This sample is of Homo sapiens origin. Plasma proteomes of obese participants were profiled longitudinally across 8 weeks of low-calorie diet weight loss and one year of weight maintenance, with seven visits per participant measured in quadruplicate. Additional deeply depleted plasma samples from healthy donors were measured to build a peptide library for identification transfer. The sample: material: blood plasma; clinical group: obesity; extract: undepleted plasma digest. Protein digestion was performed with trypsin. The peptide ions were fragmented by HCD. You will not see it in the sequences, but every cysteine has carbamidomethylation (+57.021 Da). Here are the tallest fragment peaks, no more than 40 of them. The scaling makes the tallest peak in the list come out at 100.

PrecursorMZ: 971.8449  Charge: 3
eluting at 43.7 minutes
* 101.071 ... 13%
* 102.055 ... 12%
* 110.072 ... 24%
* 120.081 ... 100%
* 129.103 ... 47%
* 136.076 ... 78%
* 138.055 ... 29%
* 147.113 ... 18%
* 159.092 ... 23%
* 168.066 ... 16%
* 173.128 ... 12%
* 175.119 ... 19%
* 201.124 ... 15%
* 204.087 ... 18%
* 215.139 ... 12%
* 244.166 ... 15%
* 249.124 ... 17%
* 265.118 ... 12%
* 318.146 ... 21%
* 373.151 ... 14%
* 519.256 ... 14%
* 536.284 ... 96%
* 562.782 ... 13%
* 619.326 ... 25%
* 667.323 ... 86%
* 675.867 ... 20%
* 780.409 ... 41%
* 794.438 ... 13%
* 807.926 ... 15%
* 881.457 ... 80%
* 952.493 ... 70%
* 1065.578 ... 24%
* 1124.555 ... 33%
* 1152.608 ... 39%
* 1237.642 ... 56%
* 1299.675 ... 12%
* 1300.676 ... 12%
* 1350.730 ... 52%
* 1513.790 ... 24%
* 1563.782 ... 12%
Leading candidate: DTTILHLSENLLYTFSLATLMPYTR
Probability: 99%
Close rivals: none close
Mods: none
Elemental formula: C133H209N31O40S
Error: +4.6 ppm
Intensity explained: 77%
Residues the ladder does not order: D1-L7, S8-N10, A18-T19, P22-T24
What each peak is:
  120.081 Imm-F
  536.284 y(4)
  667.323 y(5)
  136.076 Imm-Y
  952.493 y(8)
  1237.642 b(11)
  1350.730 b(12)
  780.409 y(6)
  1152.608 y(10)
  1124.555 b(10)
  619.326 b(11)^2
  1065.578 y(9)
  1513.790 b(13)
  110.072 Imm-H
  675.867 b(12)^2
  175.119 y(1)
  249.124 internal TF
  807.926 b(14)^2
  201.124 internal LS
  519.256 y(4)-NH3
  794.438 b(7)
  562.782 b(10)^2
  265.118 internal YT
  1563.782 y(13)
  1300.676 y(11) 13C
  102.055 Imm-E
  215.139 internal TI
  173.128 internal LS-CO
  1299.675 y(11)